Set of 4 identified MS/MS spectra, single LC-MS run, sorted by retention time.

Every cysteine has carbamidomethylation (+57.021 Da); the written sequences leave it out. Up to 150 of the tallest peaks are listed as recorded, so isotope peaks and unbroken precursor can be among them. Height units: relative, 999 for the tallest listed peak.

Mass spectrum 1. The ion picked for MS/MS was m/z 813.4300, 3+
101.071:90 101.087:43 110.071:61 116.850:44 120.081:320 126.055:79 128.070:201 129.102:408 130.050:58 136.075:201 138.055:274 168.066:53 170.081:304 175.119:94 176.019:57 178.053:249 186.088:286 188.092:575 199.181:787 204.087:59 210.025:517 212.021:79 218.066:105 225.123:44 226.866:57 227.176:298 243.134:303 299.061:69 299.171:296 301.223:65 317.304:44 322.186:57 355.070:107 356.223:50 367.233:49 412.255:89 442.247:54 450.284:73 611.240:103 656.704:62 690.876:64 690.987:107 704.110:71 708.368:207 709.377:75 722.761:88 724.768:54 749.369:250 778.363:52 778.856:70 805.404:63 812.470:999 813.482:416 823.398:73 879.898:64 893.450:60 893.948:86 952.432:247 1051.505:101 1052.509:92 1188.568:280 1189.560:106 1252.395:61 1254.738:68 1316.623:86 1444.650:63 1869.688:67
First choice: ILGQIELVQQQHVEDEEKFR [high, 99%]
Mods: none
Monoisotopic mass: 2437.2601 Da
Peak labels: a2 = 199.181; F immonium = 120.081; b2 = 227.176; internal-LGQ = 299.171; y9 = 1188.568; y7 = 952.432; y5 = 708.368; y8 = 1051.505; y1 = 175.119; y8 M+1 = 1052.509; Q immonium = 101.071; b4 = 412.255; y10 = 1316.623; y5 M+1 = 709.377; y3 = 450.284; y6 = 823.398; H immonium = 110.071; y2 = 322.186; y12-17(2+) = 778.363

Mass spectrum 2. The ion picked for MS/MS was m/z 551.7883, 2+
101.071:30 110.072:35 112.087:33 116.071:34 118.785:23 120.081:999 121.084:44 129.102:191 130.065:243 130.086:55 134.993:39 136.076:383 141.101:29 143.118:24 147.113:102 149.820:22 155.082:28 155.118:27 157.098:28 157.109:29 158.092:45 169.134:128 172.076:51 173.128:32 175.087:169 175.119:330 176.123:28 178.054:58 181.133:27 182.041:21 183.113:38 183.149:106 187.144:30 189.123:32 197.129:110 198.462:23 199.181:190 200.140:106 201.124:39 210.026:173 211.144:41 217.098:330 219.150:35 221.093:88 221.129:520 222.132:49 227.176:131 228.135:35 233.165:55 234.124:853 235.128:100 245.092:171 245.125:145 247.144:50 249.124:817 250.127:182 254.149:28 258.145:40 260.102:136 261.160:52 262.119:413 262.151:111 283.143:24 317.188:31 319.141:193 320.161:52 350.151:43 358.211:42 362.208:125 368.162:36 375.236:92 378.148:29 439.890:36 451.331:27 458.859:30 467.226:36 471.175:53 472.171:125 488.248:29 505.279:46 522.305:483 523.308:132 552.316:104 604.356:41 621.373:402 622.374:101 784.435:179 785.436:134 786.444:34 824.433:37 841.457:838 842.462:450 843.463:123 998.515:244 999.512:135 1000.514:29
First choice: NFGYVFLSR [high, 99%]
Mods: none
Monoisotopic mass: 1101.5607 Da
Peak labels: F immonium = 120.081; a2 = 234.124; y7 = 841.457; y4 = 522.305; y7 M+1 = 842.462; b2 = 262.119; y5 = 621.373; Y immonium = 136.076; y1 = 175.119; b3 = 319.141; y6 = 784.435; b2-17 = 245.092; y2-17 = 245.125; y6 M+1 = 785.436; y4 M+1 = 523.308; y7 M+2 = 843.463; y2 = 262.151; y5 M+1 = 622.374; a2 M+1 = 235.128; y3 = 375.236; internal-GY = 221.093; internal-FL-28 = 233.165; internal-FL = 261.160; internal-GYV = 320.161; internal-VF = 247.144; y4-17 = 505.279; y1-17 = 158.092; F immonium M+1 = 121.084; y3-17 = 358.211; internal-LS = 201.124; internal-LS-18 = 183.113; y7-17 = 824.433; internal-FGY = 368.162; internal-FGYV = 467.226; internal-VF-28 = 219.150; y6 M+2 = 786.444; R-17 immonium = 112.087; internal-LS-28 = 173.128; y1-18 = 157.109; y1 M+1 = 176.123

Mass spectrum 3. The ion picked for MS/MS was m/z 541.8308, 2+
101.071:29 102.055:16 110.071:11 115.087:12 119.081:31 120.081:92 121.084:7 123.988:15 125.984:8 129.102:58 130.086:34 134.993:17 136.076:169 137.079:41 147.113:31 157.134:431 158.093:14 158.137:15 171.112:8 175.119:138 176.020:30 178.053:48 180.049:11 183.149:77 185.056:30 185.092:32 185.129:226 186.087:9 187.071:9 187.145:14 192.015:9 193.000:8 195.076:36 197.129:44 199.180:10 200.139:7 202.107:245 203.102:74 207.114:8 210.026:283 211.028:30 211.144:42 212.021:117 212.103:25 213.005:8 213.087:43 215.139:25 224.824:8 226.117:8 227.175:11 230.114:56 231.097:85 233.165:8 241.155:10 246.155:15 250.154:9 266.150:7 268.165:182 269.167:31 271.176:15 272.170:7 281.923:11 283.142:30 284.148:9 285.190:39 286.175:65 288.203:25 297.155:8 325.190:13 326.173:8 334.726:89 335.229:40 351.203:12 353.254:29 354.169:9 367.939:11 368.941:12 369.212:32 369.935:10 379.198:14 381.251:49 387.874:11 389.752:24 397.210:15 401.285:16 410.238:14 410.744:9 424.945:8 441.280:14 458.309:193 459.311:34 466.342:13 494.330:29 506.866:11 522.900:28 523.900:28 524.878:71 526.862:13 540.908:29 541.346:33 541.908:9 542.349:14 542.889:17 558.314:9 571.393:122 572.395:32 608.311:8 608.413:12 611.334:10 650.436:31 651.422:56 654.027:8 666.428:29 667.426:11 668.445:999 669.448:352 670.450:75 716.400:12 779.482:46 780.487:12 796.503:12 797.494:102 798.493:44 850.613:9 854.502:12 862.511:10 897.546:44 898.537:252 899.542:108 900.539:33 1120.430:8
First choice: ALTQ[Deamidated]PLGLLR [high, 99%]
Mods: deamidation on Q4
Monoisotopic mass: 1081.6495 Da
Peak labels: y6 = 668.445; a2 = 157.134; y6 M+1 = 669.448; y8 = 898.537; b2 = 185.129; y4 = 458.309; b3-18 = 268.165; y1 = 175.119; y5 = 571.393; y8 M+1 = 899.542; y7 = 797.494; y6(2+) = 334.726; internal-TQ[Deamidated] = 231.097; internal-PL-28 = 183.149; y6 M+2 = 670.450; internal-TQ[Deamidated]-28 = 203.102; b3 = 286.175; y6-17 = 651.422; internal-PLGL = 381.251; y7 M+1 = 798.493; internal-LT-18 = 197.129; internal-TQ[Deamidated]-18 = 213.087; internal-PL = 211.144; y6(2+) M+1 = 335.229; y4 M+1 = 459.311; y8 M+2 = 900.539; y5 M+1 = 572.395; b3-18 M+1 = 269.167; internal-PLGLL = 494.330; internal-LT = 215.139; y2 = 288.203; y3 = 401.285; y2-17 = 271.176; b4-18 = 397.210; a2 M+1 = 158.137; y1-17 = 158.093; y4-17 = 441.280; internal-LT-28 = 187.145; internal-LL = 227.175; internal-LL-28 = 199.180; internal-LG = 171.112

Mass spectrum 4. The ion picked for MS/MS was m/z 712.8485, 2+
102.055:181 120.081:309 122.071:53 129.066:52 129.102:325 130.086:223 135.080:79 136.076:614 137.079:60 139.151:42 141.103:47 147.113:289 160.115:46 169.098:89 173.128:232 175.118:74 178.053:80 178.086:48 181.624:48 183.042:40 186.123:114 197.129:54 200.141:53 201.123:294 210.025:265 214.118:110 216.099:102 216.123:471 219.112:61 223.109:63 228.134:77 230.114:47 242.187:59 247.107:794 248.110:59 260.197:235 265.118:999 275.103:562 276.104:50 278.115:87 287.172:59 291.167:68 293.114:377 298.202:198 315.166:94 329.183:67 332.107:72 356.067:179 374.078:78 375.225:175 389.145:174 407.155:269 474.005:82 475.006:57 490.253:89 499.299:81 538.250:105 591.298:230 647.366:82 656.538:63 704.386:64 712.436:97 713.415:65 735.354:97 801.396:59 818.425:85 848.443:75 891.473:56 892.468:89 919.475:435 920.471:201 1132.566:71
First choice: [Acetyl]-SYNVTNLTDDLK [high, 99%]
Mods: acetylation on the N-terminus
Monoisotopic mass: 1423.6831 Da
Peak labels: a2 = 265.118; Y immonium = 136.076; b2-18 = 275.103; y8 = 919.475; b2 = 293.114; y1-18 = 129.102; internal-VT = 201.123; y1 = 147.113; b3 = 407.155; y2 = 260.197; internal-VT-28 = 173.128; y5 = 591.298; y1-17 = 130.086; y8 M+1 = 920.471; a1 = 102.055; y3 = 375.225; b3-18 = 389.145; internal-NV-28 = 186.123; internal-NV = 214.118; internal-TN = 216.099; internal-NVT = 315.166; y4 = 490.253; internal-YN = 278.115; y7 = 818.425; internal-NL = 228.134; internal-TDD = 332.107; internal-TNL = 329.183; y6 = 704.386; Y immonium M+1 = 137.079; y7-17 = 801.396; y2-18 = 242.187; internal-NL-28 = 200.141; b2-18 M+1 = 276.104

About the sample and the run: Source organism: Homo sapiens. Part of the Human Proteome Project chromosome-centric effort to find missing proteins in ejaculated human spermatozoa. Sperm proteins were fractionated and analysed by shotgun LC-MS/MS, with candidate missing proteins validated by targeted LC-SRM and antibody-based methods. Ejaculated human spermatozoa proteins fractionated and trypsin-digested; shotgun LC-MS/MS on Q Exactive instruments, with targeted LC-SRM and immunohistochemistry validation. Recorded for this sample: material: ejaculated spermatozoa. Cleavage enzyme: trypsin. Fragmentation was done with HCD.